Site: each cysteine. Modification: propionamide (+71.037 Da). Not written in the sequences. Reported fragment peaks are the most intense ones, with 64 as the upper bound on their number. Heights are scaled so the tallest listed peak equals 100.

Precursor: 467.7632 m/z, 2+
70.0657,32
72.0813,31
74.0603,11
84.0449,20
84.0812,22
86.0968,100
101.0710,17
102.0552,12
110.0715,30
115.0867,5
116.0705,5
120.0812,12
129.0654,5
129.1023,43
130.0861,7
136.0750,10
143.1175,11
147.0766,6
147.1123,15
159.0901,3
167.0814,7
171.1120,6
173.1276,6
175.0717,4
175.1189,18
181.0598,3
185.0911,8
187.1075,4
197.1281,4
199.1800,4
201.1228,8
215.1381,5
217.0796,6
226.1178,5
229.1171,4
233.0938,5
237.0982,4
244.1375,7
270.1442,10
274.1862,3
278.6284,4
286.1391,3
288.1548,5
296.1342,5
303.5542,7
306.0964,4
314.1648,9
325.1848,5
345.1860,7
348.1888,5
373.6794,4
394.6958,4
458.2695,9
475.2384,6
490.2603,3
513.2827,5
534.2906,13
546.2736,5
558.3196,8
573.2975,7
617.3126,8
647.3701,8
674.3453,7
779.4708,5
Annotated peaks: 147.1123 (y1), 348.1888 (y3), 534.2906 (y5), 647.3701 (y6), 175.0717 (b2), 288.1548 (b3), 129.1023 (y1-H2O), 130.0861 (y1-NH3), 270.1442 (b3-H2O), 147.0766 (a2), 72.0813 (immonium V), 84.0812 (immonium K-NH3), 86.0968 (immonium L/I)
Hits:
#1 SSLLSVSNK	near certain
Modified residues: none | Precursor mass error: -1.4 ppm | Explained intensity: 40% | Backbone bonds with an ion: 5 of 8 | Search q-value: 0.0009 | Species: Bos taurus | Precursor neutral mass: 933.512 Da | Order taken from the database: S5-V6, S7-N8

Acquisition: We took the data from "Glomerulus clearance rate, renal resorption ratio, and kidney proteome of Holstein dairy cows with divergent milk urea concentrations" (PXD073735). Sample species: Bos taurus. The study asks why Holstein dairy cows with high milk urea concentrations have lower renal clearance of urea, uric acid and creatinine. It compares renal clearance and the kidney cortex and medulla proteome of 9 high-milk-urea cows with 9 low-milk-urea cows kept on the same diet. The sample: strain: German Holstein; material: kidney cortex and medulla; medium: total mixed ration, 15% crude protein. Peptides were generated by digestion with trypsin. Spectrometer: Q Exactive HF.